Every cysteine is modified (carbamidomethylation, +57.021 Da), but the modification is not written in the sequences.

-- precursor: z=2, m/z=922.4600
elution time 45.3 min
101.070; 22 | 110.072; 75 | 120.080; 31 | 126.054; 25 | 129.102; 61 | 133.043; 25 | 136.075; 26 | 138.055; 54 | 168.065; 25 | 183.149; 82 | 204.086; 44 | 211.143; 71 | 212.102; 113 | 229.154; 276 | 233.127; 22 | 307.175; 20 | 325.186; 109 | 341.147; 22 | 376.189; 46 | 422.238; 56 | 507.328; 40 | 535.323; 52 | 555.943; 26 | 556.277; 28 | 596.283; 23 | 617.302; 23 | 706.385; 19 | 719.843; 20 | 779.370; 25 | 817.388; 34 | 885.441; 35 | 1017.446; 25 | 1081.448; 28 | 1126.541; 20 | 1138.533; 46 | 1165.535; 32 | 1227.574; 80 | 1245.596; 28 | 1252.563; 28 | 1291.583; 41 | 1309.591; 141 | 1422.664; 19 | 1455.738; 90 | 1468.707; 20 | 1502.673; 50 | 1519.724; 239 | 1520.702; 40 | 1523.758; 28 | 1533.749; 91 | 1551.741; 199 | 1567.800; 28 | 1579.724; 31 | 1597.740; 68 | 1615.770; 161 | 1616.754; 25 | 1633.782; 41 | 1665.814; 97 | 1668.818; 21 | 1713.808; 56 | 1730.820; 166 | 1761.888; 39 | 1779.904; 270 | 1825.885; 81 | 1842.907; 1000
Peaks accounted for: {"y2": 229.154, "y14": 1519.724, "y16": 1730.820, "b15": 1615.770, "y12": 1309.591, "b3": 325.186, "a2": 183.149, "b2": 211.143, "b15-H2O": 1597.740, "y16-NH3": 1713.808, "b4": 422.238, "b5": 535.323, "y3": 376.189, "b11": 1138.533, "y12-H2O": 1291.583, "a5": 507.328, "y15^2": 817.388, "y10": 1165.535, "y12-CH4SO": 1245.596, "y11": 1252.563, "y15-NH3": 1616.754, "b3-H2O": 307.175, "y13": 1422.664}
Match: IPNPIGSENSEKTTM[Oxidation]PL (high, 99%)
Formula: C78H130N20O29S
Cleavages seen: 10 of 16
Species: Bos taurus
Neutral mass: 1842.905 Da

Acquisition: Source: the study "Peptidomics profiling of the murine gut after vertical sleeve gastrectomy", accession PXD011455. In terms of species, the sample is from Mus musculus. Conditions of this sample: extract: 80% acetonitrile supernatant, HLB solid phase extraction, reduced and alkylated peptides. The peptides were analyzed without enzymatic digestion. MS used: Q Exactive.